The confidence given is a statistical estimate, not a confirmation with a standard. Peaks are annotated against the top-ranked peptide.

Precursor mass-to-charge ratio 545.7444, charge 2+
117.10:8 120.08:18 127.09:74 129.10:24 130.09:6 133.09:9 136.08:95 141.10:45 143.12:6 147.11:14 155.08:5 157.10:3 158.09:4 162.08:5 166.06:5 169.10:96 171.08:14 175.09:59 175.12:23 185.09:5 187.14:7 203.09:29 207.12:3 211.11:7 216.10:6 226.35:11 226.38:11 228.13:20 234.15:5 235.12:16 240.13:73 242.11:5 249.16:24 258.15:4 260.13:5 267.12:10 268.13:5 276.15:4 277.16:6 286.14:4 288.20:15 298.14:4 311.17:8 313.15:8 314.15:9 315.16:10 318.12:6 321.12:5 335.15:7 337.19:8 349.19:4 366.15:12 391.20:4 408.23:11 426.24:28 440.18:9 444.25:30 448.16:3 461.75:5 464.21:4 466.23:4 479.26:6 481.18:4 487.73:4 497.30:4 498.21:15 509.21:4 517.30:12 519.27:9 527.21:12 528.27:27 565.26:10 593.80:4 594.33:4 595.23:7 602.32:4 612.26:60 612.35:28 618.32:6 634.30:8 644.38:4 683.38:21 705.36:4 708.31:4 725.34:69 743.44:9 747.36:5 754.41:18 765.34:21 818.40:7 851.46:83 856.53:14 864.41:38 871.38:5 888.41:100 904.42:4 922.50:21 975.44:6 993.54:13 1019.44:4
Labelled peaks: 888.41 (y6); 136.08 (Y immonium); 725.34 (y5); 612.26 (y4); 175.09 (a2); 203.09 (b2); 175.12 (y1); 498.21 (y3); 366.15 (b3); 595.23 (y4-NH3); 335.15 (y2); 318.12 (y2-NH3); 871.38 (y6-NH3); 1019.44 (y7); 708.31 (y5-NH3); 391.20 (internal-YLN); 158.09 (y1-NH3)
Proposed peptides:
1. AMYLNYC[Carbamidomethyl]R (confidence 0.99)
Elemental formula: C47H71N13O13S2
Error: +0.6 ppm
Intensity explained: 31%
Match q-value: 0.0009

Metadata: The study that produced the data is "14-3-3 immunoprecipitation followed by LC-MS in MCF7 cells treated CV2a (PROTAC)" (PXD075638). The sample originates from Homo sapiens. The digestion used trypsin. Run on Orbitrap Exploris 480, fragmented with HCD.